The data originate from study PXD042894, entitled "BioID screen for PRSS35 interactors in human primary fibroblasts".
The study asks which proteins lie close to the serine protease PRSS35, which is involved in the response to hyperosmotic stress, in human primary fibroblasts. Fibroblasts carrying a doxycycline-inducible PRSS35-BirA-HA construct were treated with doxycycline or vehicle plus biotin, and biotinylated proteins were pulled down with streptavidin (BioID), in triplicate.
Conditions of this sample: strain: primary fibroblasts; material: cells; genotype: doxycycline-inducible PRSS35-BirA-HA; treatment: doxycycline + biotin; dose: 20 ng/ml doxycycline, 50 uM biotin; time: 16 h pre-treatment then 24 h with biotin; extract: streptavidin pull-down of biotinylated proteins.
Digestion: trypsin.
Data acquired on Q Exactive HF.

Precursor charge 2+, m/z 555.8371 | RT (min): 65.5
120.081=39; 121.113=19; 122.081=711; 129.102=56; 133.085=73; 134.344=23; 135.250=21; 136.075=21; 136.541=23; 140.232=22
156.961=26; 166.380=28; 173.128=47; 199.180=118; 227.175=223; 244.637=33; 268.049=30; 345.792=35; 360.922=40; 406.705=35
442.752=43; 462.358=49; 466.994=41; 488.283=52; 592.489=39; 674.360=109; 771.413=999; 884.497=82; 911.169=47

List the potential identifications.
1. LLLPWLEAR (99%)

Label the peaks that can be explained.
771.413 → y6
227.175 → b2
199.180 → a2
674.360 → y5
884.497 → y7
488.283 → y4
442.752 → y7²⁺

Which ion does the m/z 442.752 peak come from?
m/z 442.752 is identified as y7²⁺, representing the last 7 residues (LPWLEAR), charge 2+.

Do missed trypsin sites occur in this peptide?
No.